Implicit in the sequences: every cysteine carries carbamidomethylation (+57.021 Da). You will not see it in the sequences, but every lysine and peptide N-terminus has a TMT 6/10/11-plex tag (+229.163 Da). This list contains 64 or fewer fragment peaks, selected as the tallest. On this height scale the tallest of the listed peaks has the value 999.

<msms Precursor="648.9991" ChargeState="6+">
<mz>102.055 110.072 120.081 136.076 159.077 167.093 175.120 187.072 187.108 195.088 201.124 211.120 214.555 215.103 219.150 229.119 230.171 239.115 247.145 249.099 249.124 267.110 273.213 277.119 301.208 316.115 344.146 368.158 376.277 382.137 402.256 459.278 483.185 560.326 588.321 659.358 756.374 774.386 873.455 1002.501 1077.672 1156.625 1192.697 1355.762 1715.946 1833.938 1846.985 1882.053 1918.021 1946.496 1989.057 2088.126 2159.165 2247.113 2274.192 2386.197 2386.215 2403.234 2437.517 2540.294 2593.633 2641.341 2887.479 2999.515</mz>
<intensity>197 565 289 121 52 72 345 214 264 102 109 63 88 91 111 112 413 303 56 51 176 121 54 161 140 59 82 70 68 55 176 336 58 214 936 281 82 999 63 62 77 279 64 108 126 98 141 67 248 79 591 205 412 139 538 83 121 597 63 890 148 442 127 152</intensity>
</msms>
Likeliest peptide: ATGEADVEFVTHEDAVAAMSKDKNNMQHR, probability 99%
PTMs: only the fixed ones; Formula: C156[13C]12H269N44[15N]3O54S2; Calculated mass: 3887.9503 Da; Cleavages seen: 20 of 28; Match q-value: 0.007; Protein: Heterogeneous nuclear ribonucleoprotein H3 (HNRNPH3, P31942); Organism: Homo sapiens; Observed mass: 3887.951 Da
Fragment assignments:
- b6, 774.386
- b4, 588.321
- y18, 2540.294
- y17, 2403.234
- y13, 1989.057
- Imm-H, 110.072
- y16, 2274.192
- y19, 2641.341
- whole tag, 230.171
- y15, 2159.165
- y1, 175.120
- b3, 459.278
- int TH, 239.115
- Imm-F, 120.081
- b5, 659.358
- y7, 1156.625
- int DV-CO, 187.108
- y12, 1918.021
- int GE, 187.072
- a4, 560.326
- y14, 2088.126
- Imm-E, 102.055
- int EF-CO, 249.124
- b2, 402.256
- int EF, 277.119
- y22-NH3, 2999.515
- y11, 1846.985
- b1, 301.208
- y21, 2887.479
- y10, 1715.946
- int HE, 267.110
- int VE, 229.119
- int FV-CO, 219.150
- int VT, 201.124
- int DV, 215.103
- y17-NH3, 2386.197
- int DVE, 344.146
- b6-H2O, 756.374
- int THE, 368.158
- b7, 873.455
- int TH-CO, 211.120
- b8, 1002.501
- int EAD, 316.115
- int THED, 483.185
- int FV, 247.145
- int HED, 382.137
- a1, 273.213
- int TG, 159.077
- int HE-H2O, 249.099

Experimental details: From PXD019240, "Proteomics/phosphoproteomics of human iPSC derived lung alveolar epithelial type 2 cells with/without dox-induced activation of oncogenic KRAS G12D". The material is from Homo sapiens. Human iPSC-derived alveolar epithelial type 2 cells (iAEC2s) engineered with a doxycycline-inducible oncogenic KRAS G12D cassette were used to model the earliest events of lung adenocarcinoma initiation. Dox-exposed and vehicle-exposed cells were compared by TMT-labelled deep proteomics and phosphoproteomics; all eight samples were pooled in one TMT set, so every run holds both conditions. Sample details: strain: iPSC line with NKX2-1 GFP and SFTPC tdTomato reporters; material: iPSC-derived alveolar epithelial type 2 cells; genotype: doxycycline-inducible KRAS G12D in AAVS1; extract: whole proteome; tmt mix: doxycycline vs vehicle. The protein sample was treated with trypsin for digestion. Data acquired on Q Exactive HF-X. The peak lists were processed by MaxQuant, which moves fragments of known charge to their 1+ m/z.